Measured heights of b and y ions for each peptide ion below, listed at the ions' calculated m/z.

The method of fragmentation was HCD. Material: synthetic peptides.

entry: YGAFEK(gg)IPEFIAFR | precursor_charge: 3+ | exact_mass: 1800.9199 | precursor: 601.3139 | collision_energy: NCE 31
1149.557   20 = b9+,
992.556   50 = y8+,
923.462   160 = b7+,
879.472   999 = y7+,
819.936   20 = y13++,
810.378   220 = b6+,
782.420   220 = y6+,
755.906   20 = y11++,
653.377   360 = y5+,
617.851   20 = y9++,
568.240   50 = b5+,
506.309   160 = y4+,
496.782   30 = y8++,
440.240   529 = y7++,
439.198   30 = b4+,
405.693   20 = b6++,
393.224   170 = y3+,
322.187   30 = y2+,
292.129   130 = b3+,
221.092   170 = b2+,
175.119   40 = y1+
$$$$

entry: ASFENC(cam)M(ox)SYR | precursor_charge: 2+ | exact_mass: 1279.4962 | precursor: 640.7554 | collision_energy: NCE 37
1122.434   315 = y8+,
975.366   762 = y7+,
846.323   999 = y6+,
732.280   631 = y5+,
572.250   421 = y4+,
425.214   868 = y3+,
338.182   394 = y2+,
175.119   999 = y1+,
159.076   342 = b2+
$$$$

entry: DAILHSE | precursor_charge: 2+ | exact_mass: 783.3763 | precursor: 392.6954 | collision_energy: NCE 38
669.357   60 = y6+,
598.320   80 = y5+,
485.235   260 = y4+,
372.151   999 = y3+,
300.155   40 = b3+,
235.092   150 = y2+,
187.071   430 = b2+,
148.060   999 = y1+
$$$$

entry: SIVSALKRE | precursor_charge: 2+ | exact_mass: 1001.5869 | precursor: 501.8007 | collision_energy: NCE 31
802.478   969 = y7+,
703.410   999 = y6+,
616.378   250 = y5+,
545.341   180 = y4+,
458.285   90 = y8++,
432.257   100 = y3+,
428.274   30 = b8++,
401.743   839 = y7++,
387.224   30 = b4+,
352.208   260 = y6++,
308.692   50 = y5++,
304.162   70 = y2+,
300.192   130 = b3+,
201.123   729 = b2+,
148.060   180 = y1+
$$$$

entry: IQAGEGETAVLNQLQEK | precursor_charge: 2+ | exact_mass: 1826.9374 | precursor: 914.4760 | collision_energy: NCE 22
1681.839   46 = b16+,
1586.802   558 = y15+,
1552.797   81 = b15+,
1515.765   325 = y14+,
1458.743   105 = y13+,
1424.738   105 = b14+,
1329.701   569 = y12+,
1311.654   116 = b13+,
1272.679   151 = y11+,
1183.595   105 = b12+,
1143.637   546 = y10+,
1069.552   256 = b11+,
1042.589   430 = y9+,
971.552   604 = y8+,
956.468   465 = b10+,
872.484   999 = y7+,
857.934   279 = y16++,
857.400   290 = b9+,
793.905   906 = y15++,
786.363   221 = b8+,
759.400   697 = y6+,
758.386   93 = y14++,
685.315   290 = b7+,
645.357   209 = y5+,
556.273   93 = b6+,
517.298   232 = y4+,
499.251   360 = b5+,
404.214   314 = y3+,
370.208   116 = b4+,
313.187   418 = b3+,
276.155   221 = y2+,
242.150   871 = b2+,
147.113   128 = y1+
$$$$

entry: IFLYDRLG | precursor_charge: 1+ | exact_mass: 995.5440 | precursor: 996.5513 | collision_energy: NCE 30
921.519   100 = b7+,
808.435   390 = b6+,
460.251   80 = y4+,
374.244   280 = b3+,
345.224   999 = y3+,
261.160   410 = b2+
$$$$

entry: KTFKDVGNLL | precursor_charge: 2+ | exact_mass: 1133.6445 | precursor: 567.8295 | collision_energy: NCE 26
1006.557   701 = y9+,
1003.557   234 = b9+,
905.509   287 = y8+,
890.473   478 = b8+,
776.430   117 = b7+,
758.441   74 = y7+,
719.409   138 = b6+,
630.346   53 = y6+,
620.340   96 = b5+,
515.319   32 = y5+,
505.313   74 = b4+,
502.282   999 = b9++,
445.740   213 = b8++,
416.250   42 = y4+,
377.218   74 = b3+,
245.186   298 = y2+,
230.150   96 = b2+,
132.102   117 = y1+
$$$$

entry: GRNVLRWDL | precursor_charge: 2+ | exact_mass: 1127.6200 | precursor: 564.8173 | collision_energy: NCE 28
915.505   131 = y7+,
801.462   33 = y6+,
702.393   65 = y5+,
589.309   49 = y4+,
540.325   49 = b5+,
499.270   999 = b8++,
441.756   33 = b7++,
427.241   16 = b4+,
348.717   98 = b6++,
328.173   16 = b3+,
247.129   33 = y2+,
214.130   33 = b2+,
132.102   33 = y1+
$$$$

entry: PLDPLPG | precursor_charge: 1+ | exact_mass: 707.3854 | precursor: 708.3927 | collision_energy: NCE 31
633.361   30 = b6+,
536.308   450 = b5+,
498.256   50 = y5+,
423.224   460 = b4+,
383.229   100 = y4+,
326.171   999 = b3+,
211.144   160 = b2+,
173.092   579 = y2+
$$$$

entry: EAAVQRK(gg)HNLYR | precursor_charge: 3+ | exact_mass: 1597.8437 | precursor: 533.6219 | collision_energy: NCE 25
735.408   180 = y11++,
712.873   30 = b11++,
702.368   50 = y5+,
699.889   999 = y10++,
664.371   370 = y9++,
631.342   20 = b10++,
614.837   480 = y8++,
574.800   50 = b9++,
565.309   200 = y4+,
550.807   110 = y7++,
517.778   80 = b8++,
472.757   10 = y6++,
451.266   60 = y3+,
371.193   30 = b4+,
351.688   20 = y5++,
338.182   30 = y2+,
272.124   70 = b3+,
201.087   130 = b2+,
175.119   40 = y1+
$$$$